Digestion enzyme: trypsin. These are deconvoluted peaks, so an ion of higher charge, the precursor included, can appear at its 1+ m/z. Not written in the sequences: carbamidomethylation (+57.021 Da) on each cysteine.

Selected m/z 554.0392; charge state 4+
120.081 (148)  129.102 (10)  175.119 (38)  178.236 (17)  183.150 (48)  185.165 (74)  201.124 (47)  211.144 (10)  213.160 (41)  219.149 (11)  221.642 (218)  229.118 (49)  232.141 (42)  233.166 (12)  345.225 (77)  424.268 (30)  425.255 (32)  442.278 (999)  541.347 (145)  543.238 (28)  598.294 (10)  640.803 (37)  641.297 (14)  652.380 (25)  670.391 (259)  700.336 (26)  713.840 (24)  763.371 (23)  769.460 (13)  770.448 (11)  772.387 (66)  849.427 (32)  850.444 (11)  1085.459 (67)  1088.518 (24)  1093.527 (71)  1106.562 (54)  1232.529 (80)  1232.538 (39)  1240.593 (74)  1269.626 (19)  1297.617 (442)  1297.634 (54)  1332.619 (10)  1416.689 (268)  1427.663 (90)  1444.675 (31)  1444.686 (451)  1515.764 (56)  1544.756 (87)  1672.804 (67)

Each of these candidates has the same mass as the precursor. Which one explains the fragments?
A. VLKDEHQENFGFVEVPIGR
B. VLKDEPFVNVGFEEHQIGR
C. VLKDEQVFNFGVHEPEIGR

Answer A: VLKDEHQENFGFVEVPIGR. Matching b and y ions: 16 for A, 4 for B and 4 for C.

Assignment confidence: very high, 99%
Peaks accounted for: immonium F 120.081 | y1 175.119 | int PI-CO 183.150 | a2 185.165 | int VE-CO 201.124 | int PI 211.144 | b2 213.160 | y4(2+) 221.642 | int VE 229.118 | y2 232.141 | y3 345.225 | y4-H2O 424.268 | y4-NH3 425.255 | y4 442.278 | y5 541.347 | b11-NH3(2+) 640.803 | y6-H2O 652.380 | y6 670.391 | b12-H2O(2+) 713.840 | b13-H2O(2+) 763.371 | y7 769.460 | b13(2+) 772.387 | b7 850.444 | b9 1093.527 | b10 1240.593 | a11 1269.626 | b11 1297.617 | a12 1416.689 | b12-NH3 1427.663 | b12 1444.686 | b14 1672.804